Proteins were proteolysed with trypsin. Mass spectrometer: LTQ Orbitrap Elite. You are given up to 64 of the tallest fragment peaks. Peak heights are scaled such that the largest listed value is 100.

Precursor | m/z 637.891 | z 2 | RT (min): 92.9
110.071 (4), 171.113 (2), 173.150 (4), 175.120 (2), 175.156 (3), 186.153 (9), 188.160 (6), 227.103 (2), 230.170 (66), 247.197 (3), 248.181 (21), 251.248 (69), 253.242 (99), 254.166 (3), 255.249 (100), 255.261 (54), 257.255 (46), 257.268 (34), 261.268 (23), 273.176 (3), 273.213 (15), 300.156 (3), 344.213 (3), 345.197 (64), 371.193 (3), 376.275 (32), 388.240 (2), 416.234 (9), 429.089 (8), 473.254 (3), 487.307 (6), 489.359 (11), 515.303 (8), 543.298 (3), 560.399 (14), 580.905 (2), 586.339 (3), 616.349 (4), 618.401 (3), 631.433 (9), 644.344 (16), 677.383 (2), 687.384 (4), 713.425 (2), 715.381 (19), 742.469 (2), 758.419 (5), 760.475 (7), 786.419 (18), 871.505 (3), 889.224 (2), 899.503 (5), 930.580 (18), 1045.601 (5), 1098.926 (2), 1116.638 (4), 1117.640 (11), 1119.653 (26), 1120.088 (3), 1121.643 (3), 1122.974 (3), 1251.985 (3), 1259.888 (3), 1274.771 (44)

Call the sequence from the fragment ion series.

For precursor m/z 637.891 and charge 2+: neutral mass 1273.767 Da.

y ladder, starting at 19.018 for water plus a proton, read from the C-terminus:
y1 376.275: +357.257 = K(+229.16)
y2 489.359: +113.084 = L/I
y3 560.399: +71.040 = A
y4 631.433: +71.034 = A
y5 760.475: +129.042 = E
y7 930.580: +170.105 = a gap that could be A + V, or G + L/I
The last y ion falls 344.19 short of MH+, which corresponds to a mass that would fit D, after taking off the terminal +229.16

From the N-terminus, the b series, with one proton (1.007) as its origin:
b1 345.197: +344.190 = a mass that would fit D, after taking off the terminal +229.16
b2 416.234: +71.037 = A
b3 515.303: +99.069 = V
b4 644.344: +129.041 = E
b5 715.381: +71.037 = A
b6 786.419: +71.038 = A
b7 899.503: +113.084 = L/I
The last b ion falls 357.26 short of MH+ minus water, which corresponds to K(+229.16)

From these steps alone: <344.190>AVEAALK(+229.16). Each L may be isoleucine.

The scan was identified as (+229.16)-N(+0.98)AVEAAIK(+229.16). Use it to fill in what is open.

(+229.16)-N(+0.98) weighs 344.190, for the gap of 344.190.
Its calculated mass is 1273.765 Da, and the precursor gives 1273.767.

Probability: 99%
Peaks accounted for: whole tag = 230.170 | int(AVE) = 300.156 | b1 = 345.197 | int(AVEA) = 371.193 | y1 = 376.275 | a2 = 388.240 | b2 = 416.234 | a3 = 487.307 | y2 = 489.359 | b3 = 515.303 | y3 = 560.399 | a4 = 616.349 | y4 = 631.433 | b4 = 644.344 | a5 = 687.384 | b5 = 715.381 | y5-H2O = 742.469 | a6 = 758.419 | y5 = 760.475 | b6 = 786.419 | a7 = 871.505 | b7 = 899.503 | y7 = 930.580 | p = 1274.771